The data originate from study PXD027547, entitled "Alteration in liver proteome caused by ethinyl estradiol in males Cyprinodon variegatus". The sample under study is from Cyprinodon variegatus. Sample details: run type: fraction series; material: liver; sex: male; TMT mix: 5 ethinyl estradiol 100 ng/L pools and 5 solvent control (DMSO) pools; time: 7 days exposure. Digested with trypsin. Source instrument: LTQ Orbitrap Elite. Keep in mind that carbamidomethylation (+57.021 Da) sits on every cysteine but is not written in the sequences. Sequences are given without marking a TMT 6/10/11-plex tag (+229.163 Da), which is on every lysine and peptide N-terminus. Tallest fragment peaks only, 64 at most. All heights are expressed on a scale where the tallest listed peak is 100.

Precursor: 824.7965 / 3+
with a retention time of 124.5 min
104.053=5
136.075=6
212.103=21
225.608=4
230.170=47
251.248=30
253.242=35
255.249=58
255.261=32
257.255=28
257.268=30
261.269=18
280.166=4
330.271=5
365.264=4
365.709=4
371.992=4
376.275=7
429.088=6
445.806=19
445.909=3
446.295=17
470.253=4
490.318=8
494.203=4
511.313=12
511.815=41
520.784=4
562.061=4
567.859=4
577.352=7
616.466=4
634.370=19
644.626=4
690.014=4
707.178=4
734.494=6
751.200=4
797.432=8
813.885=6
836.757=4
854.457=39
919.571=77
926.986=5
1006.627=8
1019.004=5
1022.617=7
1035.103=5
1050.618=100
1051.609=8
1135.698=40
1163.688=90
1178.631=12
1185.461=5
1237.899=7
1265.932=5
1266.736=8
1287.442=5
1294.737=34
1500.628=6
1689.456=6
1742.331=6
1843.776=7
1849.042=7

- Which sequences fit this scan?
  FKGQMLMPNIGYGSNK
How sure: very strong, 99%

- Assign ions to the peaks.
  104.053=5 immonium M
136.075=6 immonium Y
212.103=21 internal-PN
225.608=4 none
230.170=47 tag ion
251.248=30 none
253.242=35 none
255.249=58 none
255.261=32 none
257.255=28 none
257.268=30 none
261.269=18 none
280.166=4 none
330.271=5 none
365.264=4 none
365.709=4 none
371.992=4 none
376.275=7 y1
429.088=6 none
445.806=19 none
445.909=3 none
446.295=17 none
470.253=4 none
490.318=8 y2
494.203=4 none
511.313=12 none
511.815=41 none
520.784=4 none
562.061=4 none
567.859=4 none
577.352=7 y3
616.466=4 none
634.370=19 y4
644.626=4 none
690.014=4 none
707.178=4 none
734.494=6 b2
751.200=4 none
797.432=8 y5
813.885=6 none
836.757=4 none
854.457=39 y6
919.571=77 b4
926.986=5 none
1006.627=8 none
1019.004=5 none
1022.617=7 a5
1035.103=5 none
1050.618=100 b5
1051.609=8 none
1135.698=40 a6
1163.688=90 b6
1178.631=12 y9
1185.461=5 none
1237.899=7 none
1265.932=5 none
1266.736=8 a7
1287.442=5 none
1294.737=34 b7
1500.628=6 none
1689.456=6 none
1742.331=6 none
1843.776=7 none
1849.042=7 none

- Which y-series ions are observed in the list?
  y1, y2, y3, y4, y5, y6 and y9.